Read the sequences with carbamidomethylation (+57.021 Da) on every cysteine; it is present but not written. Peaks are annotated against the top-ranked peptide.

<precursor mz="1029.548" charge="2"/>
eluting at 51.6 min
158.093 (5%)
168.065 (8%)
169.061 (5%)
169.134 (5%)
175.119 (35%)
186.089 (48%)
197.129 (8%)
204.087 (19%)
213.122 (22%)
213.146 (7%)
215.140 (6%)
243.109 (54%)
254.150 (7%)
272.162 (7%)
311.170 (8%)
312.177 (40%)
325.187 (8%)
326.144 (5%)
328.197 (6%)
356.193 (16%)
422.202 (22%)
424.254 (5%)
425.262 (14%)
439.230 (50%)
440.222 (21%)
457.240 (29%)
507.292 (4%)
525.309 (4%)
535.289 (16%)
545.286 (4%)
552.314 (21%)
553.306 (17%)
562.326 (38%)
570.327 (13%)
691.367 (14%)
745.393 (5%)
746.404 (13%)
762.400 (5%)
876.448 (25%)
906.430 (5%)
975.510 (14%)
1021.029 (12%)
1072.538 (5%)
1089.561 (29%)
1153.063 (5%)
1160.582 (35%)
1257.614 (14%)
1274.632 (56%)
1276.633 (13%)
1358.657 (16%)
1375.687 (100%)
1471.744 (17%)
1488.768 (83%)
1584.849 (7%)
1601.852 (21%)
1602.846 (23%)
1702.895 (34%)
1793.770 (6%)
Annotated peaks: 175.119 y1 | 312.177 y2 | 425.262 y3 | 562.326 y4 | 691.367 y5 | 762.400 y6 | 876.448 y7 | 975.510 y8 | 1089.561 y9 | 545.286 y9++ | 1160.582 y10 | 1274.632 y11 | 1375.687 y12 | 1488.768 y13 | 1601.852 y14 | 1702.895 y15 | 186.089 b2 | 243.109 b3 | 356.193 b4 | 457.240 b5 | 570.327 b6 | 1072.538 y9-NH3 | 1257.614 y11-NH3 | 1358.657 y12-NH3 | 1471.744 y13-NH3 | 1584.849 y14-NH3 | 169.061 b2-NH3 | 439.230 b5-H2O | 440.222 b5-NH3 | 552.314 b6-H2O | 553.306 b6-NH3 | 158.093 a2 | 328.197 a4 | 1021.029 prec-NH3++ | 197.129 int(LT-H2O) | 215.140 int(LT) | 254.150 int(GLT-H2O) | 272.162 int(GLT) | 1602.846 y14 iso1
Proposed sequence: NAGLTILTNANVNAEHIHR
Conf.: 99%
Molecular formula: C87H144N30O28
Explained intensity: 84%
Source protein: NTR domain-containing protein (DPMN_128611, A0A9D4JWL6)
Position in protein: 99-117
Protein's organism: Dreissena polymorpha

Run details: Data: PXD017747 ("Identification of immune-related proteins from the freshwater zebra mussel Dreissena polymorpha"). Sample species: Dreissena polymorpha. Enzymatic digestion was performed using trypsin. Spectra from Q Exactive HF.